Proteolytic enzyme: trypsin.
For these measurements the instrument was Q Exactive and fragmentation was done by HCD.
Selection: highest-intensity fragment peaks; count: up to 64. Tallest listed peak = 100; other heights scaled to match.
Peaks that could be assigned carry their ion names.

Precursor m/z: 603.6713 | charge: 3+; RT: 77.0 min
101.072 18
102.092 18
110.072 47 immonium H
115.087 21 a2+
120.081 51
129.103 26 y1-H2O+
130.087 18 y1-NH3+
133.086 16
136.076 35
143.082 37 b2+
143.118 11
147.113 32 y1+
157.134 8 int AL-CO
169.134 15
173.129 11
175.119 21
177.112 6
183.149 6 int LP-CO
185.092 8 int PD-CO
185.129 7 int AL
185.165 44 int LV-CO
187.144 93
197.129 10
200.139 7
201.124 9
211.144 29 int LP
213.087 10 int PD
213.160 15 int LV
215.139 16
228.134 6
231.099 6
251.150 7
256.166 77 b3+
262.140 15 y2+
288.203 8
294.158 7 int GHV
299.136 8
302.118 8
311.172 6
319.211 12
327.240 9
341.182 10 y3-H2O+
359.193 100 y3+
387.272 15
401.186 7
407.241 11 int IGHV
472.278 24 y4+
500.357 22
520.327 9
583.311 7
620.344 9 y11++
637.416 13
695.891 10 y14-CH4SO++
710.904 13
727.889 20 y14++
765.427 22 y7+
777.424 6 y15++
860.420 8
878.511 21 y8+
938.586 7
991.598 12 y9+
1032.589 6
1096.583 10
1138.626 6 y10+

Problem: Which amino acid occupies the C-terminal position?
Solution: Lysine, K.

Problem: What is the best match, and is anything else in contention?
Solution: AALVGGTTM(ox)IIGHVLPDK
Posterior probability: 99%
Could also be: none in contention

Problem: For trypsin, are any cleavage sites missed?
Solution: No.

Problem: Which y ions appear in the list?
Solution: y1, y2, y3, y4, y7, y8, y9, y10, y11, y14 and y15.